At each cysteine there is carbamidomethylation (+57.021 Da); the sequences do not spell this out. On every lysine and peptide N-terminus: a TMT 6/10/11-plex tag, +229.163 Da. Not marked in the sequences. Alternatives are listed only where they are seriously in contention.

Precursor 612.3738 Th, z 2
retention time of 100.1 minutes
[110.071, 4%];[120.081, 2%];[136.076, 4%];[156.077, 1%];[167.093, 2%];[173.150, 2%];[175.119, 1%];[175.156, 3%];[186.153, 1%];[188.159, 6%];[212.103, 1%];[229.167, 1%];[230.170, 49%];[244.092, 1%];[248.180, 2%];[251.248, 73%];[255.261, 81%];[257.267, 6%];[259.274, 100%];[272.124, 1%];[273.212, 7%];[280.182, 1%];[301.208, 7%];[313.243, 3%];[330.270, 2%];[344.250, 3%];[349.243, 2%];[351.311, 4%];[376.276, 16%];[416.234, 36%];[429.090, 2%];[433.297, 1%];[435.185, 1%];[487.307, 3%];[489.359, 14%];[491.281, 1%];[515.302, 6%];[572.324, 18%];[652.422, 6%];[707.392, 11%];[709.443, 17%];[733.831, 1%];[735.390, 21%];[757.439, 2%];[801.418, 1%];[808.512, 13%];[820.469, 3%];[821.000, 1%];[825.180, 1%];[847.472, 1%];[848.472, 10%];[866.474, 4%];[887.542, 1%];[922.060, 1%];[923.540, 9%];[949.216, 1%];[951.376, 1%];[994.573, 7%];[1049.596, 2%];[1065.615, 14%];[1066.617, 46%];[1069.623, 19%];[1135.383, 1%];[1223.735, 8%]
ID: ADVGYLK
Confidence: very strong, 99%
Close rivals: none found
Mods: only the fixed ones
Formula: C51[13C]8H96N10[15N]2O15
Calculated mass: 1222.7327 Da
Share of listed intensity explained: 38%
Backbone bonds with an ion: 6 of 6
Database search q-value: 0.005
Source protein: Link domain-containing protein (MGAL_10B058414, A0A8B6BRW7)
Precursor neutral mass: 1222.733 Da
Cleavage: one end was not made by the enzyme
Order not fixed by the main ion series: none
Ions assigned:
m/z 136.08: imm(Y)
m/z 230.17: whole tag
m/z 272.12: int. DVG
m/z 273.21: a1+
m/z 301.21: b1+
m/z 376.28: y1+
m/z 416.23: b2+
m/z 435.19: int. DVGY
m/z 487.31: a3+
m/z 489.36: y2+
m/z 515.30: b3+
m/z 572.32: b4+
m/z 652.42: y3+
m/z 707.39: a5+
m/z 709.44: y4+
m/z 735.39: b5+
m/z 808.51: y5+
m/z 848.47: b6+
m/z 923.54: y6+
m/z 1223.74: parent+

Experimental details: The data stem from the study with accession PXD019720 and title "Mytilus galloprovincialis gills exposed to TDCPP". The sample derives from Mytilus galloprovincialis. Experimental condition: run type: fraction series; material: gills; mixed conditions: control, solvent control (acetone) and TDCPP 10 µg/L at 7 and 28 days; extract: high pH reversed-phase peptide fraction; fraction: fraction 4. Digestion of the proteins employed trypsin. The measurements were made on LTQ Orbitrap Elite.